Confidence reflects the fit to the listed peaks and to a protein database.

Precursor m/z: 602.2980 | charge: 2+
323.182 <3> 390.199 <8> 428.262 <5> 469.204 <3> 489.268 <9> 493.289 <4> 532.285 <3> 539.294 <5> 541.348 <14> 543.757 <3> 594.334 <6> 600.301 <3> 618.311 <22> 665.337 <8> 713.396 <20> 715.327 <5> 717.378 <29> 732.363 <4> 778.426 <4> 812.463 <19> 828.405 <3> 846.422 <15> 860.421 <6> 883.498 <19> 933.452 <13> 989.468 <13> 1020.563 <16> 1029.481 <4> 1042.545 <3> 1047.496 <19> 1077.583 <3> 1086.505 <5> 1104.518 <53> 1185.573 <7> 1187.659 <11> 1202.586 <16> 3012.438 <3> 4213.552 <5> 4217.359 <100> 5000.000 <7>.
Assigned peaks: 390.199 y3 +NEK; 489.268 y4 +V; 618.311 y5 +E; 717.378 y6 +V; 846.422 y7 +E; 933.452 y8 +S; 1047.496 y10 +GG; 1104.518 y11 +G; 715.327 b8; 600.301 y5-18; 828.405 y7-18; 1029.481 y10-18; 1086.505 y11-18; 543.757 y11-18^2+; 469.204 b6-18
Possible sequences:
- VGGGSEVEVNEK: near certain
Precursor mass error: +2.9 ppm | Explained intensity: 39% | Backbone bonds with an ion: 8 of 11 | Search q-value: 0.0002 | Measured neutral mass: 1202.581 Da | Order not shown by the fragments: N10-K12

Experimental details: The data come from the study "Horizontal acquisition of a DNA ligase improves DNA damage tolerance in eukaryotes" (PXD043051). The sample was taken from Adineta vaga. Sample conditions: material: whole animal soluble protein extract. Digestion of the proteins employed trypsin. Instrument used: timsTOF Pro.